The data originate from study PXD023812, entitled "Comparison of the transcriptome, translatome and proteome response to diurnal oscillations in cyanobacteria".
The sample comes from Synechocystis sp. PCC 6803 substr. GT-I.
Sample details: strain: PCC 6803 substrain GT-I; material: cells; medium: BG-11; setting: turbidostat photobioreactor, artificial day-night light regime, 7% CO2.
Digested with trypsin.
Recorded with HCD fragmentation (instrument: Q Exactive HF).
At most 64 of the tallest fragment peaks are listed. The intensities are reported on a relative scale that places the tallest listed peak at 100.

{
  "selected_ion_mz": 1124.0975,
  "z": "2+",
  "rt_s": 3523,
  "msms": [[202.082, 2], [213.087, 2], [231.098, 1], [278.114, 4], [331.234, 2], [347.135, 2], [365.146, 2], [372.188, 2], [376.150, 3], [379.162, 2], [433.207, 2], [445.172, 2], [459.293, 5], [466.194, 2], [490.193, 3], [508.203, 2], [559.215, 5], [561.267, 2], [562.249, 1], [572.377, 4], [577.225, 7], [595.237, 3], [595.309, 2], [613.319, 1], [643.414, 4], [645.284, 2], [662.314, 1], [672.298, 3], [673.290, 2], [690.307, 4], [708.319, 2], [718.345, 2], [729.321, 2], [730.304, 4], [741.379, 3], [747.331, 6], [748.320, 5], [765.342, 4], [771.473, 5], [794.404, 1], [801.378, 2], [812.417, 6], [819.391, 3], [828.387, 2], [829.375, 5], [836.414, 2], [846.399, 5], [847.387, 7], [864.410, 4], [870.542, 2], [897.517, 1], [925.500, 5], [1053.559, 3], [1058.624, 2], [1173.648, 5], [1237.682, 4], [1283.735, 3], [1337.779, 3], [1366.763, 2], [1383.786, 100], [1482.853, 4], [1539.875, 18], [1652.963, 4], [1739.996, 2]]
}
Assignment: ETYNSLGVPIS[+27.9949]STVQAIQAIK
Est. probability: 0.80
Alternatives: none of these 0.20
Precursor neutral mass: 2246.180 Da
Fragment matches: internal NS (202.08) | b2-H2O (213.09) | b2 (231.10) | internal YN (278.11) | y3 (331.23) | internal YNS-H2O (347.14) | internal YNS (365.15) | internal NSLG (372.19) | b3-H2O (376.15) | internal TYN (379.16) | y4 (459.29) | internal TYNS (466.19) | b4-H2O (490.19) | b4 (508.20) | y5 (572.38) | b5-H2O (577.23) | b5 (595.24) | internal PIS[+27.9949]STV (613.32) | y6 (643.41) | b6-H2O (690.31) | b6 (708.32) | b7-H2O (747.33) | b7-NH3 (748.32) | b7 (765.34) | y7 (771.47) | a8 (836.41) | b8-H2O (846.40) | b8-NH3 (847.39) | b8 (864.41) | y8 (870.54) | y10 (1058.62) | y11 (1173.65) | y13-NH3 (1366.76) | y13 (1383.79) | y14 (1482.85) | y15 (1539.88) | y16 (1652.96) | y17 (1740.00)